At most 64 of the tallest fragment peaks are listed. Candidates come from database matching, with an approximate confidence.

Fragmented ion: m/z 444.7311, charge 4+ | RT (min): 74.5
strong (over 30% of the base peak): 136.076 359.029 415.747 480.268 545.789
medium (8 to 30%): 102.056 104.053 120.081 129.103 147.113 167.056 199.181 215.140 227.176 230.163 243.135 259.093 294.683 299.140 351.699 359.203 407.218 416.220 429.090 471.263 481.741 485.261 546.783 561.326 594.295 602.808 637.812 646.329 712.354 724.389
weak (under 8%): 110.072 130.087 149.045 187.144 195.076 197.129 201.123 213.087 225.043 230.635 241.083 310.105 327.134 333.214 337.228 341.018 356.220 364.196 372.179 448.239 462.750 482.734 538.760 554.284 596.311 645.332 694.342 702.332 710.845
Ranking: {"LLEESNMELEERRK": "99%"}
Theoretical neutral mass: 1774.8883 Da
Precursor mass error: +3.9 ppm
Share of listed intensity explained: 53%
Backbone bonds with an ion: 11 of 13
Protein match: Kinesin-like protein KIF3A (KIF3A, Q9Y496)
Location: 496-509
Order taken from the database: none
Marked peaks: 102.056 -> imm(E) | 104.053 -> imm(M) | 129.103 -> y1-18 | 130.087 -> y1-17 | 147.113 -> y1 | 199.181 -> a2 | 215.140 -> internal LE-28 | 227.176 -> b2 | 230.163 -> y3^2 | 241.083 -> internal EE-18 | 243.135 -> internal LE | 259.093 -> internal EE | 294.683 -> y4^2 | 356.220 -> b3 | 359.203 -> y5^2 | 364.196 -> y8^3 | 372.179 -> internal LEE | 415.747 -> y6^2 | 471.263 -> y7-18^2 | 480.268 -> y7^2 | 485.261 -> b4 | 545.789 -> y8^2 | 554.284 -> b5-18 | 594.295 -> y9-17^2 | 602.808 -> y9^2 | 637.812 -> y10-17^2 | 646.329 -> y10^2 | 702.332 -> y11-17^2 | 710.845 -> y11^2

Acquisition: The sample was sourced from Homo sapiens. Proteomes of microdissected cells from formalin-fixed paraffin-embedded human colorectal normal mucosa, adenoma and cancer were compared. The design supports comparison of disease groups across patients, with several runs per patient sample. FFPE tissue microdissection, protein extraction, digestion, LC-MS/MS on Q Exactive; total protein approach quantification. Sample details: material: colorectal tissue, microdissected cells (FFPE); clinical group: adenoma. The digestion used trypsin. Peptide fragmentation: HCD.